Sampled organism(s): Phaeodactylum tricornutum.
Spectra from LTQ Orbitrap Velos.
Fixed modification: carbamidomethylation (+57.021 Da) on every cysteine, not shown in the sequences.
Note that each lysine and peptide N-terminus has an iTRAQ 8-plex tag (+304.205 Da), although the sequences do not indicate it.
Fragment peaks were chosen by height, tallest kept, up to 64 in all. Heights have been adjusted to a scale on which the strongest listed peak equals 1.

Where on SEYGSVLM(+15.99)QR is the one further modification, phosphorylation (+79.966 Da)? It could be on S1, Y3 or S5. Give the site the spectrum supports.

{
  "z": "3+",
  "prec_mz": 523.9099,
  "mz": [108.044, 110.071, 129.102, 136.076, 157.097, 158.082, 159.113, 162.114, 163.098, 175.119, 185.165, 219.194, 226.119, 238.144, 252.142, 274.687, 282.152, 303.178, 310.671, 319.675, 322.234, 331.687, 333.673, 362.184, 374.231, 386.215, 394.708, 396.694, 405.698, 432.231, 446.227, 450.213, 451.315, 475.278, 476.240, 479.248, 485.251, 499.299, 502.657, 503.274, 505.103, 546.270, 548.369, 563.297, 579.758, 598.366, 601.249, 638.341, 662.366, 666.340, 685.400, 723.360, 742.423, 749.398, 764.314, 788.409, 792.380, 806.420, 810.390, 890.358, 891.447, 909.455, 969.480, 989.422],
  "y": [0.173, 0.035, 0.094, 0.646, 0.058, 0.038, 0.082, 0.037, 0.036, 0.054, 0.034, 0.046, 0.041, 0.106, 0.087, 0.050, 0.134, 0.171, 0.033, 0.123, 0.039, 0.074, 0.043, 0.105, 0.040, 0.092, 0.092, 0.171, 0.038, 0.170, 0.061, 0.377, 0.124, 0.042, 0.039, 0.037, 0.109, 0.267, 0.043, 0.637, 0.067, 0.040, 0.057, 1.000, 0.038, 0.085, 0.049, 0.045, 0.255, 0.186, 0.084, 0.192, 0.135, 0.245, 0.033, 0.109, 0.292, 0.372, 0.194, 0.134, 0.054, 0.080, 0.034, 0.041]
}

S1 fits b2 at 601.249 and y8 at 969.480; the alternative, Y3, fails to. The evidence from b2 at 601.249, y6 at 749.398 and y7 at 806.420 fits S1 and not S5. So it is S1: S(+79.97)EYGSVLM(+15.99)QR.

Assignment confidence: confident, 99%
Explained peaks: imm(Y) = 136.08 | y1 = 175.12 | y4^2 = 282.15 | y2 = 303.18 | y5^2 = 331.69 | y3-CH4SO = 386.22 | y7-H2O^2 = 394.71 | y3 = 450.21 | y8-H2O^2 = 476.24 | y4-CH4SO = 499.30 | b2-H3PO4 = 503.27 | y4-NH3 = 546.27 | y4 = 563.30 | y5-CH4SO = 598.37 | b2 = 601.25 | y5 = 662.37 | b3-H3PO4 = 666.34 | y6-CH4SO = 685.40 | b4-H3PO4 = 723.36 | y7-CH4SO = 742.42 | y6 = 749.40 | b3 = 764.31 | y7-H2O = 788.41 | y7 = 806.42 | b5-H3PO4 = 810.39 | b5-H2O = 890.36 | b6-H3PO4 = 909.46 | y8 = 969.48 | b6-H2O = 989.42